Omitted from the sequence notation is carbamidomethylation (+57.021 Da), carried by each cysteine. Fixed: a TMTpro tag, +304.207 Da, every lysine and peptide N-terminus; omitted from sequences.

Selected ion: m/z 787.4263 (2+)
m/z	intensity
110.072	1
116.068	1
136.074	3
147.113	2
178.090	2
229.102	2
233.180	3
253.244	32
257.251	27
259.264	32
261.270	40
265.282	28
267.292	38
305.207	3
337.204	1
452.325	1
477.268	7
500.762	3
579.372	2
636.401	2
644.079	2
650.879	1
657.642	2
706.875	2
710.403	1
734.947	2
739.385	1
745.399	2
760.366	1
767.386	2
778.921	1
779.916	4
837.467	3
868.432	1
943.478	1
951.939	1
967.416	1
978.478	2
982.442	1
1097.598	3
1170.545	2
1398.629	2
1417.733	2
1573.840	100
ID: GDPYGSGGQK
Estimated probability: 50%
Competing matches: something unlisted (prob. 50%)
Observed mass: 1572.838 Da
Assignments: [(136.074, "Y immonium"), (477.268, "b2"), (579.372, "y2"), (636.401, "y3"), (778.921, "precursor-NH3 2+"), (837.467, "y6"), (1097.598, "y8"), (1573.840, "precursor")]

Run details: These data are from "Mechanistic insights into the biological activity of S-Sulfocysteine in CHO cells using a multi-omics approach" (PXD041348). This sample is of Cricetulus griseus origin. Conditions of this sample: run type: fraction series; strain: CHO-K1 GS; material: cells; extract: tryptic peptides, high pH reversed-phase fraction; fraction: fraction 2. The digest was prepared with trypsin. Tandem mass spectra were obtained on timsTOF Pro.